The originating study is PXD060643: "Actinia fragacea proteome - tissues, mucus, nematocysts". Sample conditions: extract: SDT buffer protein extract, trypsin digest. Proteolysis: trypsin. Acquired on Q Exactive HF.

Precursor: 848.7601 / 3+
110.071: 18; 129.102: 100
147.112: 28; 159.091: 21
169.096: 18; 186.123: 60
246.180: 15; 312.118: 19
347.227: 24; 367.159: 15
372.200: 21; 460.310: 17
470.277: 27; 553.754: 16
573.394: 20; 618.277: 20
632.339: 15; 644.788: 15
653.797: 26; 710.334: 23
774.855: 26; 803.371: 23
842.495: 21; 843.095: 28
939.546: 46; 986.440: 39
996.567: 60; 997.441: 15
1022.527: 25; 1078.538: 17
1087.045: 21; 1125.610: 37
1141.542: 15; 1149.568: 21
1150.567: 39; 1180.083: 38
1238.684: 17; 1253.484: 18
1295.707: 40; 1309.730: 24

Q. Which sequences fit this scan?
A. GKWESNTGHHTALEGPPGDILTVK
P(correct): 0.90
Could also be: none close

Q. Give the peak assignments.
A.
110.071  immonium H
129.102  y1-18
147.112  y1
159.091  immonium W
169.096  b2-17
186.123  b2
246.180  y2
347.227  y3
367.159  internal PPGD
372.200  b3
460.310  y4
470.277  y9^2+
573.394  y5
618.277  b11^2+
644.788  b12-18^2+
653.797  b12^2+
710.334  b13^2+
774.855  b14^2+
803.371  b7
842.495  y8
939.546  y9
986.440  b19^2+
996.567  y10
997.441  b9
1022.527  y20^2+
1078.538  y21-17^2+
1087.045  y21^2+
1125.610  y11
1141.542  b22-17^2+
1180.083  y22^2+
1238.684  y12
1309.730  y13

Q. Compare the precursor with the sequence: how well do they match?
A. That is an error of -7.2 ppm, since the calculated m/z is 848.7662.